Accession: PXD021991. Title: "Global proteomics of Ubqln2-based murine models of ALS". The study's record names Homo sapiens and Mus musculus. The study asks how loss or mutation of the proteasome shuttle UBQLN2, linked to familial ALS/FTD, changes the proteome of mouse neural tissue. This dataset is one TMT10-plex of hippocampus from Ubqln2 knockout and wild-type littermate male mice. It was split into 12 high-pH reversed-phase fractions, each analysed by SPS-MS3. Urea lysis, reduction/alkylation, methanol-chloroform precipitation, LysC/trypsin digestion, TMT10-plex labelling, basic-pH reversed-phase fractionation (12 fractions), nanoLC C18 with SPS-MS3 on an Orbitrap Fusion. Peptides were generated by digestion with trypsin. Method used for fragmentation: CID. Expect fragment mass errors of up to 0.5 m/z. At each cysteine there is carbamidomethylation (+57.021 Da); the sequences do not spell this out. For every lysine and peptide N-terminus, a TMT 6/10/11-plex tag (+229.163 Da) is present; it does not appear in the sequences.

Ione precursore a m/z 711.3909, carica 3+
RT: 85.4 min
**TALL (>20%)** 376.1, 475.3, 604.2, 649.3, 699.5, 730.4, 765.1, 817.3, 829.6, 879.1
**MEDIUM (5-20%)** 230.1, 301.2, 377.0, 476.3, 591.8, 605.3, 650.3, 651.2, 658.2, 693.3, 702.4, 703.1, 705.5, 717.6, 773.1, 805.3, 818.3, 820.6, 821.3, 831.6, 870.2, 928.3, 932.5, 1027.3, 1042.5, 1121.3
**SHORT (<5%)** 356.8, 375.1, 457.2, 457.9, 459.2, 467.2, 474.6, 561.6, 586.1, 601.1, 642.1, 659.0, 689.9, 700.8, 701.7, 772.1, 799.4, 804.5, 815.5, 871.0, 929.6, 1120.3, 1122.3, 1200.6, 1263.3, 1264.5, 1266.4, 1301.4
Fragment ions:
765.1: b13(2+)
879.1: b15(2+)
730.4: b5
699.5: b12-H2O(2+)
475.3: y2
376.1: y1
604.2: y3
829.6: b14(2+)
817.3: b6
649.3: y10-H2O(2+)
591.8: b10-H2O(2+)
651.2: b11(2+)
705.5: precursor-H2O(3+)
693.3: y11-NH3(2+) or y11-H2O(2+)
377.0: y1 13C
870.2: b15-H2O(2+)
658.2: y10(2+)
1042.5: b8
605.3: y3 13C
476.3: y2 13C
831.6: y5
932.5: y6
818.3: b6 13C
799.4: b6-H2O
457.2: y2-H2O
ID: DGQTVSPQSATNLEVK
Assignment confidence: high
Modifications: only the fixed ones; Elemental formula: C85[13C]8H156N22[15N]2O32; Species: Mus musculus